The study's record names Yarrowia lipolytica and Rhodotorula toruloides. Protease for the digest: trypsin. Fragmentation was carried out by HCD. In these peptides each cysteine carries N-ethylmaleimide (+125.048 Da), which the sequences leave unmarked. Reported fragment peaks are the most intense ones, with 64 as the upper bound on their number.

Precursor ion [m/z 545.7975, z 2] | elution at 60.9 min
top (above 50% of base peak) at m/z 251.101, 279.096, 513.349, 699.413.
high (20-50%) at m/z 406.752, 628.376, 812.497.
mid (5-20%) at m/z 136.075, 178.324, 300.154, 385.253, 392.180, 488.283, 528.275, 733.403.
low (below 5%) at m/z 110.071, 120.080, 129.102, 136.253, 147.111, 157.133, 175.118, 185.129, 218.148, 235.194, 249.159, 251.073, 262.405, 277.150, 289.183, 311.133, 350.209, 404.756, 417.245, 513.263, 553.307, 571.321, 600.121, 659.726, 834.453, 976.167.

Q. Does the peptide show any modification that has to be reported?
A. No modification to report.

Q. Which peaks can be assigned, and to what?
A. {"y1": 147.111, "y4": 513.349, "y5": 628.376, "y6": 699.413, "y6(2+)": 350.209, "y7": 812.497, "y7(2+)": 406.752, "y8(2+)": 488.283, "b2": 279.096, "b3": 392.180, "y1-H2O": 129.102, "a2": 251.101, "int(IA-CO)": 157.133, "int(IA)": 185.129, "int(IAD)": 300.154, "Y immonium": 136.075}

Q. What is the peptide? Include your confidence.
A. DYIADPLRK 99%

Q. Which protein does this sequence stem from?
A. AP complex subunit beta (RHTO0S_17e00188g, A0A061BE65, Rhodotorula toruloides), residues 120 to 128 (shared; other genes: 2).

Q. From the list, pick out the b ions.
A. b2 and b3.